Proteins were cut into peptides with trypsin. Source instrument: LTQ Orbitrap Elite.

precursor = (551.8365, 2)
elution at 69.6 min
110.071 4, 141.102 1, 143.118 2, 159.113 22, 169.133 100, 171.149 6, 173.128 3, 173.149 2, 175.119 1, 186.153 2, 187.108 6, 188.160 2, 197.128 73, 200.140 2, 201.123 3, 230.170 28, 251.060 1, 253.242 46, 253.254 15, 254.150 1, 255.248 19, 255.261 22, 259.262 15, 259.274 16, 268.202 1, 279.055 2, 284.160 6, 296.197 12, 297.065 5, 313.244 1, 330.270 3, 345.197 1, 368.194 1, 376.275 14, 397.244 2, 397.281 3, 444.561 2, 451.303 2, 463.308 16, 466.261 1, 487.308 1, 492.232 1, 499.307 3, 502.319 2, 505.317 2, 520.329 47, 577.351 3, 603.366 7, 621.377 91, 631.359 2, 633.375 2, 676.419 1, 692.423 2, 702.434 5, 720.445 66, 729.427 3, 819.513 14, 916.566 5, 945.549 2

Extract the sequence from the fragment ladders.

Precursor record: m/z 551.8365 | charge 2+ | neutral mass 1101.658 Da.

y series, read from the C-terminus, beginning at water plus a proton (19.018):
y1 376.275: +357.257 = K(+229.16)
y2 463.308: +87.033 = S
y3 520.329: +57.021 = G
y4 621.377: +101.048 = T
y5 720.445: +99.068 = V
y6 819.513: +99.068 = V
y7 916.566: +97.053 = P
Between the last y ion and the whole peptide (MH+): 186.10 = possibly S + V

The b ions, taken from the N-terminus, build up from a proton (1.007):
b2 187.108: +186.101 = possibly S + V
b3 284.160: +97.052 = P

Sequence with mass gaps: <186.101>PVVTGSK[TMT6plex].

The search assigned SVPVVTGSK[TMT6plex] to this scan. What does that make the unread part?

186.101 = SV (calculated 186.100)
Peptide mass: 1101.660 Da (calculated).

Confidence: very high, 99%
Interpreted peaks:
159.11: a2
169.13: int(VP-CO)
173.13: int(VT-CO)
187.11: b2
197.13: int(VP)
201.12: int(VT)
230.17: whole tag
284.16: b3
296.20: int(VPV)
376.28: y1
397.24: int(PVVT)
463.31: y2
502.32: y3-H2O
520.33: y3
603.37: y4-H2O
621.38: y4
702.43: y5-H2O
720.45: y5
819.51: y6
916.57: y7